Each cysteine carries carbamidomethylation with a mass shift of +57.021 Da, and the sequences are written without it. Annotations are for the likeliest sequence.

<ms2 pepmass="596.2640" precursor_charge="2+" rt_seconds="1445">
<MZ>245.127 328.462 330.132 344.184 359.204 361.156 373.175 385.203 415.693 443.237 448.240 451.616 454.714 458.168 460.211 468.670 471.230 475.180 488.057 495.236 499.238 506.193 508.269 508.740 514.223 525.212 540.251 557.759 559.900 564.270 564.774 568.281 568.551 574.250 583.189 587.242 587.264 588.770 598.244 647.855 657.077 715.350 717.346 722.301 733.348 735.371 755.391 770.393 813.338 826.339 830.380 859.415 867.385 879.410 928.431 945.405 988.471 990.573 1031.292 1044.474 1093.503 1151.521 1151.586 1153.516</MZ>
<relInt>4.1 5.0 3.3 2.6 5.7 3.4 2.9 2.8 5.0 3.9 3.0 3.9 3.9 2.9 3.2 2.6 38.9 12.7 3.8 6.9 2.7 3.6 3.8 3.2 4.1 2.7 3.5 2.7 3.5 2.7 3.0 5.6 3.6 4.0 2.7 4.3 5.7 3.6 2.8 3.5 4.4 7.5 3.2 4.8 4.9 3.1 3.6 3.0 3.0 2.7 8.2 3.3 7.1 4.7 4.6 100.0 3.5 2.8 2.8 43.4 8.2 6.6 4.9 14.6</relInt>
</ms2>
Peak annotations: 471.230 is b(4), 568.281 is b(5), 715.350 is b(6), 830.380 is b(7), 415.693 is b(7)^2+, 945.405 is b(8), 1044.474 is b(9), 514.223 is b(9)-NH3^2+, 443.237 is a(4), 587.264 is precursor-H2O^2+, 245.127 is int(PF), 330.132 is int(DDV), 475.180 is int(PFDD), 574.250 is int(PFDDV)
Possible identities: {"GREQPFDDVE": "very high"}
Modified residues: none
Chemical formula: C50H74N14O20
Calculated mass: 1190.5204 Da
Precursor mass error: -5.8 ppm
Share of listed intensity explained: 55%
Protein: Cytokinin riboside 5'-monophosphate phosphoribohydrolase (CCNA_01372, A0A0H3C6D2)
Specificity: one end was not made by the enzyme

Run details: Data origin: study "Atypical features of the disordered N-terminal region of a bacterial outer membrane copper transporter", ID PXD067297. Organism(s): Caulobacter vibrioides NA1000. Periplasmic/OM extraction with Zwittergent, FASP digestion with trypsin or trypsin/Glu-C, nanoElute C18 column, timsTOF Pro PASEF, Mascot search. Sample details: strain: NA1000; medium: PYE. The proteins had been digested by trypsin. Which instrument? timsTOF Pro.